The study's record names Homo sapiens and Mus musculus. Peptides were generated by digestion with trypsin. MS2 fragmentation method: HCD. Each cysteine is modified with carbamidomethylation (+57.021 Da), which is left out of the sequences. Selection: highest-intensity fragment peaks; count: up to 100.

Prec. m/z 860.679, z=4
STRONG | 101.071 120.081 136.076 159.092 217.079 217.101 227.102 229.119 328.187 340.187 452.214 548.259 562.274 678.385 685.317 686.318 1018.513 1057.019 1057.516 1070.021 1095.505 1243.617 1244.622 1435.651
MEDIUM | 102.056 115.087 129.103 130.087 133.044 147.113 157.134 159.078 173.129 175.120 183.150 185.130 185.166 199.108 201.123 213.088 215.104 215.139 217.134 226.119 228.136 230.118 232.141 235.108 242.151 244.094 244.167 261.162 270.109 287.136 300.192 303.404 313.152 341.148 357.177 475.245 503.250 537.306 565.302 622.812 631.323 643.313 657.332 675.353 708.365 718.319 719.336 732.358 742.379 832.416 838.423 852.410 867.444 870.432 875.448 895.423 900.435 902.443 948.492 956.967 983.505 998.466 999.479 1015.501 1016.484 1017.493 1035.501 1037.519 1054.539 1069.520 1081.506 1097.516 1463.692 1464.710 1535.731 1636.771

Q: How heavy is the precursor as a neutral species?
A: With 1.00728 as the proton mass, (m/z − 1.00728) × 4 = 3438.687 Da.

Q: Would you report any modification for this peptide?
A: Reportable modification: yes; deamidation on N22.

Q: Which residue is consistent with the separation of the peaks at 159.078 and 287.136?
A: The residue matching the gap of 128.058 is glutamine (Q), residue mass 128.059.

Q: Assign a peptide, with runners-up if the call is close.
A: SAQLGDAVQLACLPPAGEILPN(+0.98)GAPCYISGWGR (0.90)

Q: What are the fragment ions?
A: immonium Q (101.07), immonium E (102.06), immonium C(cam) (133.04), immonium Y (136.08), b(2) (159.08), immonium W (159.09), y(1) (175.12), int PAG (226.12), y(2) (232.14), int GDA (244.09), b(3)-NH3 (270.11), b(3) (287.14), int PN(+0.98)GA (341.15), int LGDA (357.18), int PPAGE (452.21), y(4) (475.25), y(9)²⁺ (548.26), y(5) (562.27), int PPAGEI (565.30), b(7) (643.31), y(6) (675.35), y(13)²⁺ (718.32), b(8) (742.38), y(7) (838.42), b(9)-H2O (852.41), b(9) (870.43), b(10) (983.51), y(8) (998.47), y(19)-H2O²⁺ (999.48), b(11)-NH3 (1037.52), b(11) (1054.54), y(20)²⁺ (1057.02), y(20)²⁺+i (1057.52), y(9) (1095.51), y(13) (1435.65)

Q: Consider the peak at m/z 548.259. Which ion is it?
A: m/z 548.259 represents y(9)²⁺, namely the last 9 residues (PCYISGWGR), charge 2+.